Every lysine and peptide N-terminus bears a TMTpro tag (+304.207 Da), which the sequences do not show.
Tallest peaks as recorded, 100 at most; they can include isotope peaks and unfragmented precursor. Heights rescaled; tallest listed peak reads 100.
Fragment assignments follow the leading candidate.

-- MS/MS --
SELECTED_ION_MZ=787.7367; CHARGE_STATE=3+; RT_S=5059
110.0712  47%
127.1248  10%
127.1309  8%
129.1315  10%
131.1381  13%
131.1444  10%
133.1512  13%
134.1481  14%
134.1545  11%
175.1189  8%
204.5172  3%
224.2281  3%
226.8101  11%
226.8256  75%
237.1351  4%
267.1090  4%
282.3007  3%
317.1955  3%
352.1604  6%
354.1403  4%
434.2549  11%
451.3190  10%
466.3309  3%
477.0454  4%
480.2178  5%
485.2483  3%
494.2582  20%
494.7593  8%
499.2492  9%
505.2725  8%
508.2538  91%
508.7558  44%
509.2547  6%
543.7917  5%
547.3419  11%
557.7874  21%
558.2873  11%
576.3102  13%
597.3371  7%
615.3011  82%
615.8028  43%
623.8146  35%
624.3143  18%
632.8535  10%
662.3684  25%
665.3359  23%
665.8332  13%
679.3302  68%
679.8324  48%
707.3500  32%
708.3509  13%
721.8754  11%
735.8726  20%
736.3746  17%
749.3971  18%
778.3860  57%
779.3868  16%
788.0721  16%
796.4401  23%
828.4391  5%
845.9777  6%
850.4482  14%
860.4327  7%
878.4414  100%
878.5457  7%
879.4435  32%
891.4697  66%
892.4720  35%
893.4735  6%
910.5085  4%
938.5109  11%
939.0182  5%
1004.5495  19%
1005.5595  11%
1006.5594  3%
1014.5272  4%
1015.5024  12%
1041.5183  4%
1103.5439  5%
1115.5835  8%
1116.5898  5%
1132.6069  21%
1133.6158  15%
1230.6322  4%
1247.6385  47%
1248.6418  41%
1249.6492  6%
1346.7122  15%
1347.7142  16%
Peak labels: 175.1189 (y1), 317.1955 (y3), 505.2725 (y5), 576.3102 (y6), 707.3500 (y7), 778.3860 (y8), 891.4697 (y9), 1004.5495 (y10), 1132.6069 (y11), 1247.6385 (y12), 1346.7122 (y13), 434.2549 (b1), 547.3419 (b2), 662.3684 (b3), 749.3971 (b4), 878.4414 (b5), 1015.5024 (b6), 508.2538 (b6++), 557.7874 (b7++), 615.3011 (b8++), 679.3302 (b9++), 735.8726 (b10++), 1115.5835 (y11-NH3), 860.4327 (b5-H2O), 499.2492 (b6-H2O++), 850.4482 (a5), 237.1351 (internal HV), 267.1090 (internal EH), 352.1604 (internal HVD), 354.1403 (internal SEH), 480.2178 (internal HVDQ), 110.0712 (Imm-H), 127.1248 (tag reporter), 127.1309 (tag reporter), 129.1315 (tag reporter), 131.1381 (tag reporter), 131.1444 (tag reporter), 133.1512 (tag reporter), 134.1481 (tag reporter), 134.1545 (tag reporter), 508.7558 (b6++ iso1), 509.2547 (b6++ iso2), 558.2873 (b7++ iso1), 615.8028 (b8++ iso1), 679.8324 (b9++ iso1), 708.3509 (y7 iso1), 736.3746 (b10++ iso1), 779.3868 (y8 iso1), 879.4435 (b5 iso1), 892.4720 (y9 iso1), 893.4735 (y9 iso2), 1005.5595 (y10 iso1), 1006.5594 (y10 iso2), 1116.5898 (y11-NH3 iso1), 1133.6158 (y11 iso1), 1248.6418 (y12 iso1), 1249.6492 (y12 iso2), 1347.7142 (y13 iso1)
Likeliest peptide: EIDSEHVDQILAMATSAAR [99%]
Mods: only the fixed ones; Elemental formula: C93[13C]7H166N26[15N]2O35S; Matched intensity: 79%; Backbone bonds with an ion: 16 of 18; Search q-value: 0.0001; Taxon: Bdellovibrio bacteriovorus; Observed mass: 2360.188 Da

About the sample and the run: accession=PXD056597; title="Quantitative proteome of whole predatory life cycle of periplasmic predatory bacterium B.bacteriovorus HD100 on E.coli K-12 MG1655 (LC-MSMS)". The sample is from Bdellovibrio bacteriovorus HD100. Sample details: strain: HD100 and K-12 MG1655; material: cell pellet; genotype: wild type; medium: Ca/HEPES buffer. Protease used: trypsin. Measurements were performed with Orbitrap Fusion Lumos as the instrument.